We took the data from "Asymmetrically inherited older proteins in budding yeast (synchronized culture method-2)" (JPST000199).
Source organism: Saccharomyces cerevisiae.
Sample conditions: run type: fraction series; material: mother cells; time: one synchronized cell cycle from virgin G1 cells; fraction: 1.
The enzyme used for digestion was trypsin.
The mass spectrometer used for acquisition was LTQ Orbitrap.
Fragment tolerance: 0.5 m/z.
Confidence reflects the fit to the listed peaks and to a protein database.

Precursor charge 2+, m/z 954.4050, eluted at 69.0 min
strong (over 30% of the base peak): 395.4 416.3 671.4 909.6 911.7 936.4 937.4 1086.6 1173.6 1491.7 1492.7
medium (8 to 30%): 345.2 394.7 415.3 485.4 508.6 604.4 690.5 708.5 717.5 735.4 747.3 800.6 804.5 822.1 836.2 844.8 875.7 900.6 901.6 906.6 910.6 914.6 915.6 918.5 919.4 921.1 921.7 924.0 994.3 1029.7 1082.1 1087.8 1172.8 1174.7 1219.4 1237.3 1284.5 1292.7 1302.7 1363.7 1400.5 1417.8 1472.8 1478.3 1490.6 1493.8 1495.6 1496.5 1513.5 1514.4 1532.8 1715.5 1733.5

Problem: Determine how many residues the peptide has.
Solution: A total of 17 residues.

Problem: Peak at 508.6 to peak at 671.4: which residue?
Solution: Subtraction gives 162.8, which matches the residue mass of tyrosine (Y) (163.1).

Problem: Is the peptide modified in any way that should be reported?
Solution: Yes. The peptide carries the following: carbamidomethylation on C4 and a heavy SILAC label on R17.

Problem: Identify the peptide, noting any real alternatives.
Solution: ASGC[Carbamidomethyl]DDESGDNEYITLR[Label:13C(6)]
Estimated probability: 99%

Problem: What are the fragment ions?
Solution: 395.4 (y3); 508.6 (y4); 671.4 (y5); 717.5 (b7-H2O); 735.4 (b7); 800.6 (y6); 822.1 (b8); 875.7 (y15 2+); 914.6 (y7); 915.6 (y7 isotope); 994.3 (b10); 1029.7 (y8); 1086.6 (y9); 1087.8 (y9 isotope); 1173.6 (y10); 1174.7 (y10 isotope); 1219.4 (b12-H2O); 1237.3 (b12); 1302.7 (y11); 1400.5 (b13); 1417.8 (y12); 1495.6 (b14-H2O); 1496.5 (b14-H2O isotope); 1513.5 (b14); 1514.4 (b14 isotope); 1532.8 (y13)